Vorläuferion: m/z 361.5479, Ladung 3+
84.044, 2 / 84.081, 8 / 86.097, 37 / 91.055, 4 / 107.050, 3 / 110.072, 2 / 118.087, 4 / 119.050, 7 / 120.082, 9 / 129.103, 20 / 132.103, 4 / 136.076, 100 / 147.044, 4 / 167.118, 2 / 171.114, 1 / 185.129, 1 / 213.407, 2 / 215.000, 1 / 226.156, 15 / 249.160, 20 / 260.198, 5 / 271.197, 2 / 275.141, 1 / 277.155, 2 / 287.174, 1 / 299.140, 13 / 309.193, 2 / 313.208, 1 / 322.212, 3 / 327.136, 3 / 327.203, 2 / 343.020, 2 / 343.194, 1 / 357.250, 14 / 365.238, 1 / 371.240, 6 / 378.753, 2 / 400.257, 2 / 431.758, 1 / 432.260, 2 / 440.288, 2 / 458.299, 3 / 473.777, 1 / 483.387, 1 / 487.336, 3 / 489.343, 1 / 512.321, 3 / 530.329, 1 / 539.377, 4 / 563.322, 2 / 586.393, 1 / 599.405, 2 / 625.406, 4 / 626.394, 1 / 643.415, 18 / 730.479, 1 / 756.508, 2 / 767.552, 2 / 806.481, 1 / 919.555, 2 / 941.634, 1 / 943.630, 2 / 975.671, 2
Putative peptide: YYIGKTPKI
ID confidence: very high, 99%
Chemical formula: C53H83N11O13; Theoretical neutral mass: 1081.6172 Da; Error: +4.3 ppm; Matched intensity: 72%; Bond coverage: 8 of 8; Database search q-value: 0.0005; Protein match: Transforming growth factor beta-2 proprotein (TGFB2, P61812); Organism: Homo sapiens; Measured neutral mass: 1081.622 Da; Order taken from the database: none
Annotation: 132.103 y1, 260.198 y2, 357.250 y3, 458.299 y4, 586.393 y5, 643.415 y6, 322.212 y6^2+, 756.508 y7, 378.753 y7^2+, 919.555 y8, 327.136 b2, 440.288 y4-18, 625.406 y6-18, 626.394 y6-17, 313.208 y6-18^2+, 299.140 a2, 171.114 int. IG, 226.156 int. PK, 249.160 int. YI-28, 277.155 int. YI, 287.174 int. GKT, 309.193 int. KTP-18, 327.203 int. KTP, 400.257 int. IGKT, 84.081 imm(K-17), 86.097 imm(L/I), 136.076 imm(Y)

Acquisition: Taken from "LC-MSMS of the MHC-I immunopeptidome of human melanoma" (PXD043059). Sample origin: Homo sapiens. Sample details: extract: MHC class I immunoprecipitated peptides. The spectra come from peptides that were not subjected to protease digestion. Measured on orbitrap.